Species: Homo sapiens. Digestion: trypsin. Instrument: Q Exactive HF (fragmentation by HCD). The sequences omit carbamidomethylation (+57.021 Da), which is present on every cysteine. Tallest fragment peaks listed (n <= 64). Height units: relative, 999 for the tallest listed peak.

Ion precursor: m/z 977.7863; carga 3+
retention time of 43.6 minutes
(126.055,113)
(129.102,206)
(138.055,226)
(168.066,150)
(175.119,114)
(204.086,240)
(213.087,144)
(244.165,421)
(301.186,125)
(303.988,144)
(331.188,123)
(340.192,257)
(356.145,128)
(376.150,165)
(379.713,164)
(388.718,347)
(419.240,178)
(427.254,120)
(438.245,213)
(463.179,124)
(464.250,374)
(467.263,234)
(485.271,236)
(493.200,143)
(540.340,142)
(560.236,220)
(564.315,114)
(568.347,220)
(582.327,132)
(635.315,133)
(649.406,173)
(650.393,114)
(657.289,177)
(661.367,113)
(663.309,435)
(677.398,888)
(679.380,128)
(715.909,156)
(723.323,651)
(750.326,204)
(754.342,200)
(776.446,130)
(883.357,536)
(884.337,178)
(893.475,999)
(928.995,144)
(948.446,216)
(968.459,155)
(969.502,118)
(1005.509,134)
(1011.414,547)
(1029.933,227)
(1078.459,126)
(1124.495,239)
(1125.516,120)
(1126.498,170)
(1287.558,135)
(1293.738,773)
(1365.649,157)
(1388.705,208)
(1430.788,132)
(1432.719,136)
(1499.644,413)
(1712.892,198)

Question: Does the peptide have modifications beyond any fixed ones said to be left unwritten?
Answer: No, none to report.

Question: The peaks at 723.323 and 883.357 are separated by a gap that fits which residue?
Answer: The interval measures 160.034 and matches cysteine (C) with carbamidomethylation, residue mass 160.031.

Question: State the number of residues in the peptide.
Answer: The peptide is 25 residues long.

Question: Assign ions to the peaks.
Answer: 175.12 = y1, 723.32 = y5, 883.36 = y6, 1011.41 = y7, 1124.50 = y8, 1287.56 = y9, 1499.64 = y11, 750.33 = y11²⁺, 1029.93 = y16²⁺, 1078.46 = y17²⁺, 485.27 = b5, 582.33 = b6, 679.38 = b7, 340.19 = b7²⁺, 388.72 = b8²⁺, 1432.72 = b14, 467.26 = b5-H2O, 564.32 = b6-H2O, 661.37 = b7-H2O, 331.19 = b7-H2O²⁺, 379.71 = b8-H2O²⁺, 376.15 = int YDP, 463.18 = int PSYD, 560.24 = int PPSYD, 657.29 = int PPPSYD

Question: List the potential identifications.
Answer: EGGKLPPPPPPSYDPDYIQCPYCQR, secure

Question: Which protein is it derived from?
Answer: Zinc finger C2HC domain-containing protein 1A (ZC2HC1A, Q96GY0), residues 103 to 127.

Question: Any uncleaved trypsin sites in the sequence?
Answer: Yes: after K4 (1 in all).